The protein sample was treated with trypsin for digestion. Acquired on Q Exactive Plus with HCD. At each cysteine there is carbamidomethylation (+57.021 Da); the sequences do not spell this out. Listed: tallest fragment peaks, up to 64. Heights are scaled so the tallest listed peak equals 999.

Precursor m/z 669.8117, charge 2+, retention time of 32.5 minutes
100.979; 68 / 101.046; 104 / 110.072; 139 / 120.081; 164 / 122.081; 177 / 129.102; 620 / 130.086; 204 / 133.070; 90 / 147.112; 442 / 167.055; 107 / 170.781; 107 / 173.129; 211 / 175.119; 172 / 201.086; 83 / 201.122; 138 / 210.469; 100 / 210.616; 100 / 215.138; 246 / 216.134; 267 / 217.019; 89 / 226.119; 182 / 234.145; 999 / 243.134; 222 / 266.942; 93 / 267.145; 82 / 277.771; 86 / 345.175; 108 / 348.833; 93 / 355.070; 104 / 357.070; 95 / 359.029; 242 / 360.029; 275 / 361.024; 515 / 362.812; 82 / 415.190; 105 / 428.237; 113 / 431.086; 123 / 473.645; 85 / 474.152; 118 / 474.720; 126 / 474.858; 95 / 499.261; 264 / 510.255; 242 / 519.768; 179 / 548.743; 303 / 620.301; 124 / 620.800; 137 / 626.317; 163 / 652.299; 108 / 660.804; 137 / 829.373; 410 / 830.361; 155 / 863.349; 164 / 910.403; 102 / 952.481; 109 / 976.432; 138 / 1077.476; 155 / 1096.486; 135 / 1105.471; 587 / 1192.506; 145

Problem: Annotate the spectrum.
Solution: y1 at 147.112, y2 at 234.145, y4 at 510.255, y9 at 1096.486, y9²⁺ at 548.743, b2 at 243.134, b7 at 829.373, b7²⁺ at 415.190, b8 at 976.432, b9 at 1105.471, b10 at 1192.506, y1-H2O at 129.102, y1-NH3 at 130.086, y2-H2O at 216.134, y3-H2O at 345.175, a2 at 215.138, a9 at 1077.476, p-H2O²⁺ at 660.804, internal-EA at 201.086, immonium F at 120.081

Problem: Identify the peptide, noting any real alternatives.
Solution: LEADREDFESK
Match confidence: very high, 99%